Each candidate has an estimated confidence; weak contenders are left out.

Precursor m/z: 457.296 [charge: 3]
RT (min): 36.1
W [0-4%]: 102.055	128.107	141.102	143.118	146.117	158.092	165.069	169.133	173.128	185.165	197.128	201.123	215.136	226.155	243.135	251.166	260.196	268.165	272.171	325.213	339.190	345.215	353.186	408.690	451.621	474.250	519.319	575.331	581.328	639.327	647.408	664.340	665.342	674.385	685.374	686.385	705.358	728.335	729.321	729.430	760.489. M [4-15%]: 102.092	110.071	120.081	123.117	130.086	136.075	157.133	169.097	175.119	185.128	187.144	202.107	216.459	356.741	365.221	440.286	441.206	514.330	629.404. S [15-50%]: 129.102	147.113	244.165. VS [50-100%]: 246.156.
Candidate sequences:
#1 KTLPAVLKSTALK (very strong, 99%)
Modifications: none
Calculated monoisotopic mass: 1368.8704 Da
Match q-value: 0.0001
Source protein: Pyrethroid hydrolase Ces2e (Ces2e, Q8BK48)
Residues: 366-378
Taxon: Mus musculus
Assignments:
* 129.102 = y1-H2O
* 130.086 = y1-NH3
* 147.113 = y1
* 260.196 = y2
* 440.286 = b4
* 451.621 = parent-NH3+++
* 514.330 = y10++
* 519.319 = y5
* 647.408 = y6
* 760.489 = y7

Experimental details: Derived from Mus musculus. Sample conditions: strain: C57BL/6; material: jejunum enterocytes. Protease: trypsin. Frag. method: HCD.